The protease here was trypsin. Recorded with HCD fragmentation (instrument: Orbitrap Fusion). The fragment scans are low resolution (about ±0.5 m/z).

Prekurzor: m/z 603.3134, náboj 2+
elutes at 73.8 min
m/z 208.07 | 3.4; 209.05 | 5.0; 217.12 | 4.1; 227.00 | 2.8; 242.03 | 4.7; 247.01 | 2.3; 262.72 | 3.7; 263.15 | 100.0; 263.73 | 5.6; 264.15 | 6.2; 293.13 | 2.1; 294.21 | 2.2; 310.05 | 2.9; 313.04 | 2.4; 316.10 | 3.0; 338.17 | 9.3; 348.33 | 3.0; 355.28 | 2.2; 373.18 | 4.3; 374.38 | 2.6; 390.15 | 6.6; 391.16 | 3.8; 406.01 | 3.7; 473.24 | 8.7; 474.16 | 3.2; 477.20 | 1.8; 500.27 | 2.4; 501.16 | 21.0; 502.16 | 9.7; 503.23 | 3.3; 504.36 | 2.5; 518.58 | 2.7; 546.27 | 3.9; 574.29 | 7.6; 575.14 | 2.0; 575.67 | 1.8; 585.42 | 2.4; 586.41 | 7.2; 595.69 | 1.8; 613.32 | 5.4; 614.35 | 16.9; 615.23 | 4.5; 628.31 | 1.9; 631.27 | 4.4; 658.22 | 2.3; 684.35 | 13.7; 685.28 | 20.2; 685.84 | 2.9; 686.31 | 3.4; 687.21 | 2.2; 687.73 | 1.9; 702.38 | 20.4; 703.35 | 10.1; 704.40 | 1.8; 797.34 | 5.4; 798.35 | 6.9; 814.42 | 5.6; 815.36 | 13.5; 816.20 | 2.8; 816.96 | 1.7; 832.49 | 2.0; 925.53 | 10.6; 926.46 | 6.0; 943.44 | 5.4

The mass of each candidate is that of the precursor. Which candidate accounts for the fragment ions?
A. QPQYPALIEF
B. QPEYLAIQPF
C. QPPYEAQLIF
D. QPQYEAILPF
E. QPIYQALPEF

Final answer: B, QPEYLAIQPF. b and y ion matches: 3 for A, 10 for B, 3 for C, 2 for D and 3 for E.

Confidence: 0.99
Identified fragments:
- 208.07: b2-18
- 209.05: b2-17
- 263.15: y2
- 338.17: b3-17
- 355.28: b3
- 373.18: y3-18
- 500.27: b4-18
- 501.16: b4-17
- 613.32: b5-18
- 614.35: b5-17
- 615.23: b5-17 iso1
- 631.27: b5
- 684.35: b6-18
- 685.28: b6-17
- 702.38: b6
- 703.35: b6 iso1
- 797.34: b7-18
- 798.35: b7-17
- 815.36: b7
- 816.20: b7 iso1
- 925.53: b8-18
- 943.44: b8